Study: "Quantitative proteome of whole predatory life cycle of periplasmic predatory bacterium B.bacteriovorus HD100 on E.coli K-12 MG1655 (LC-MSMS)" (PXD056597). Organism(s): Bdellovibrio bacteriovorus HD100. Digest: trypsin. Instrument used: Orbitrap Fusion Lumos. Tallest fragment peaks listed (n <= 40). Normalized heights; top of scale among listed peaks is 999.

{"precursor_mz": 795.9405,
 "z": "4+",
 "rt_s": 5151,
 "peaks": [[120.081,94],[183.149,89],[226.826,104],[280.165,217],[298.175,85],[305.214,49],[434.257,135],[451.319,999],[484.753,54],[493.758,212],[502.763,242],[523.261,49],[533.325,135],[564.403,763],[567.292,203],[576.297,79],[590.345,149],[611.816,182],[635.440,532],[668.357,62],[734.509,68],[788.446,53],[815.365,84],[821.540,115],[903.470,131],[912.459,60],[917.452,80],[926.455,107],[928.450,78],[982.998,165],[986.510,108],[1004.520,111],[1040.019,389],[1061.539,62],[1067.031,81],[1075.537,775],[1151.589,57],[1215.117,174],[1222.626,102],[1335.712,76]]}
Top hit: (tmtpro)-EVGPTDTFALYESHLNAPISVALK(tmtpro) (prob. 0.99)
Modified residues: a TMTpro tag on the N-terminus and a TMTpro tag on K24
Elemental formula: C133[13C]14H232N30[15N]4O43
Theoretical neutral mass: 3179.7364 Da
Error: -1.1 ppm
Intensity explained: 79%
Bond coverage: 18 of 23
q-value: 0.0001
Protein match: Uncharacterized protein (Bd1079, Q6MNZ3)
Protein's organism: Bdellovibrio bacteriovorus
Ion assignments: 451.319 = y1, 564.403 = y2, 635.440 = y3, 734.509 = y4, 821.540 = y5, 434.257 = b1, 533.325 = b2, 590.345 = b3, 788.446 = b5, 903.470 = b6, 1004.520 = b7, 1151.589 = b8, 1222.626 = b9, 1335.712 = b10, 926.455 = b14++, 982.998 = b15++, 1040.019 = b16++, 1075.537 = b17++, 986.510 = b7-H2O, 917.452 = b14-H2O++, 1067.031 = b17-NH3++, 1215.117 = b20-H2O++, 280.165 = int PIS-H2O, 298.175 = int PIS, 120.081 = imm. F, 305.214 = cleaved tag